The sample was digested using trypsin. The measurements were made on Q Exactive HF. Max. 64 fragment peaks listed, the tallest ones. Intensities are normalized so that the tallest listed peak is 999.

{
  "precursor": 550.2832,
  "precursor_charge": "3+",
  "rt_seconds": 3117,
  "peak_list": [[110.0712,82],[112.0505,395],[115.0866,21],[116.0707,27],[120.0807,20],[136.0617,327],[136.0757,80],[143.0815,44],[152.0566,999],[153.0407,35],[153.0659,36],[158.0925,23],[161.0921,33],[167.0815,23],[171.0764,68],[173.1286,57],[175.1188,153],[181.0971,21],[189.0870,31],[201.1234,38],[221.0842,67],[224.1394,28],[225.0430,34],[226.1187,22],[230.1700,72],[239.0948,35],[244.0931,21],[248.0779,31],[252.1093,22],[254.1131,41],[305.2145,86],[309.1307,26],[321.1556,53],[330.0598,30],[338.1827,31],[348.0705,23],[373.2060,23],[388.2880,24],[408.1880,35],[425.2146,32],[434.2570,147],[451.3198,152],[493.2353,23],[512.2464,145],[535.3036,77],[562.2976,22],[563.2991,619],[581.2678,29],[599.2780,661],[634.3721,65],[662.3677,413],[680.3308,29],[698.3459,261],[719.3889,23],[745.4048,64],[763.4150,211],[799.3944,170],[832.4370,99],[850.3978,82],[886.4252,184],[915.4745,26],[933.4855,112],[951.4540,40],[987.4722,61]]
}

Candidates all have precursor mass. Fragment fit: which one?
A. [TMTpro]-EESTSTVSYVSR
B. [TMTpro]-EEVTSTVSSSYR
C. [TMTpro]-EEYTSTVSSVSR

B

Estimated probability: 0.99
Assignments: 136.08 (imm Y), 158.09 (y1-NH3), 161.09 (internal-TS-CO), 171.08 (internal-TS-H2O), 173.13 (internal-VT-CO), 175.12 (y1), 189.09 (internal-TS), 201.12 (internal-VT), 305.21 (whole tag), 321.16 (y2-NH3), 338.18 (y2), 408.19 (y3-NH3), 425.21 (y3), 434.26 (b1), 512.25 (y4), 535.30 (a2), 563.30 (b2), 581.27 (y5-H2O), 599.28 (y5), 634.37 (a3), 662.37 (b3), 680.33 (y6-H2O), 698.35 (y6), 745.40 (b4-H2O), 763.42 (b4), 799.39 (y7), 832.44 (b5-H2O), 886.43 (y8), 933.49 (b6-H2O), 987.47 (y9)